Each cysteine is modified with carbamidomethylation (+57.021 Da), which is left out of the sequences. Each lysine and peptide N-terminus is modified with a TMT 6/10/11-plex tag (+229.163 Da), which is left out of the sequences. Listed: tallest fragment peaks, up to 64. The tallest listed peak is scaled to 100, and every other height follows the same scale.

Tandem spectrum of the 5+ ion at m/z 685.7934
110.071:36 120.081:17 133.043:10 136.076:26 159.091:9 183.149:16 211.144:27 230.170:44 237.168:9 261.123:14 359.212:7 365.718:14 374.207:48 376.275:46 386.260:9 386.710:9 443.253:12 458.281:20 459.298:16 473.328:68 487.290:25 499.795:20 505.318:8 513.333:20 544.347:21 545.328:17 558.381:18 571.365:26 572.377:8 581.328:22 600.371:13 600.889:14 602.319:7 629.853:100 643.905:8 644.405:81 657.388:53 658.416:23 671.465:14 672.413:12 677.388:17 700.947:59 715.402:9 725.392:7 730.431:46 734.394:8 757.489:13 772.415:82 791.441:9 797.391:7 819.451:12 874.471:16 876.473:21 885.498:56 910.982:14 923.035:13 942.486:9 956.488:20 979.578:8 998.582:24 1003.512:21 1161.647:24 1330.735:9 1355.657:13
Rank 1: EVITSDELLTHLGNCLLSIKPQEK (0.99)
Modifications: only the fixed ones; Formula: C143[13C]12H261N34[15N]3O46S; Precursor mass error: +1.5 ppm; Matched intensity: 42%; Backbone bonds with an ion: 19 of 23; Source protein: Ubiquitin carboxyl-terminal hydrolase MINDY-1 (Mindy1, Q76LS9); Species: Mus musculus
Interpreted peaks: 644.405 -> y7++; 700.947 -> y8++; 376.275 -> y1; 730.431 -> y4; 230.170 -> cleaved tag; 110.071 -> imm. H; 571.365 -> b3; 1003.512 -> b7; 544.347 -> y5++; 876.473 -> b14++; 956.488 -> b15++; 458.281 -> b2; 558.381 -> internal-SIK; 874.471 -> b6; 600.889 -> y6++; 671.465 -> internal-LSIK; 365.718 -> y4++; 757.489 -> y9++; 923.035 -> y12++; 819.451 -> b13++; 672.413 -> b4; 133.043 -> imm. C(cam); 1330.735 -> b10; 505.318 -> y2; 734.394 -> b11++; 979.578 -> y13++; 359.212 -> b1; 725.392 -> b11-H2O++

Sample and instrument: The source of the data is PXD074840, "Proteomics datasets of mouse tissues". Sampled organism(s): Mus musculus. Sample details: strain: C57BL/6N; sex: male and female mixed in TMT set. Protease for the digest: trypsin. The instrument was Orbitrap Exploris 240, and the fragmentation method was HCD.